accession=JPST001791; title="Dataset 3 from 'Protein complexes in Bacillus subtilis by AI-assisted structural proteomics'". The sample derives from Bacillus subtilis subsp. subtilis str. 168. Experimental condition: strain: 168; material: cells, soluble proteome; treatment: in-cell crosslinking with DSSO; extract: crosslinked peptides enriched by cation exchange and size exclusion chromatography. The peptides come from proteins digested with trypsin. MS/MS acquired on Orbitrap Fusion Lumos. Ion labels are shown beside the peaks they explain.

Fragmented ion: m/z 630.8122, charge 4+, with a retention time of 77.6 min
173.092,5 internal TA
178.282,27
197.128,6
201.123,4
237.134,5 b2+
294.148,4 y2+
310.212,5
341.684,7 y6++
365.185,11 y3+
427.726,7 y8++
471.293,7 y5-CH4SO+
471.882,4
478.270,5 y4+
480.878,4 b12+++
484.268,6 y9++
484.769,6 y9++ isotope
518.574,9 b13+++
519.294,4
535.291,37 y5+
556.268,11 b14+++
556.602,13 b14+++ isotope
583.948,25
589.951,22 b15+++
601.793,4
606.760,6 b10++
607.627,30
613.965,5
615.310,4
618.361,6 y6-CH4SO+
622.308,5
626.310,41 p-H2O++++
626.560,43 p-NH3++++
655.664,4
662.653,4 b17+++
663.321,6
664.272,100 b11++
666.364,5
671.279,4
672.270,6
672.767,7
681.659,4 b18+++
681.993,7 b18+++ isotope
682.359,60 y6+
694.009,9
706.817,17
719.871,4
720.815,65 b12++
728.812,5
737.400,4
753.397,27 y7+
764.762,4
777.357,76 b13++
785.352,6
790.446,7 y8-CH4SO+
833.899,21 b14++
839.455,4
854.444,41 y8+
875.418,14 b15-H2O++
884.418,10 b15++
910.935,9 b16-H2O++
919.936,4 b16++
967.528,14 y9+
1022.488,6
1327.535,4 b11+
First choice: VHEAYHTEMNDILLTAFGLAM(+15.99)K (99%)
Modifications: oxidation on M21 | Molecular formula: C112H174N28O34S2 | Calculated mass: 2519.2189 Da | Error: +0.3 ppm | Bond coverage: 12 of 21 | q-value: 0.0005 | Source protein: Surfactin synthase subunit 1 (srfAA, P27206) | Protein positions: 3360-3381 | Species: Bacillus subtilis | Observed mass: 2519.220 Da | Residues whose order the peaks leave open: V1-H2, E3-N10, M21-K22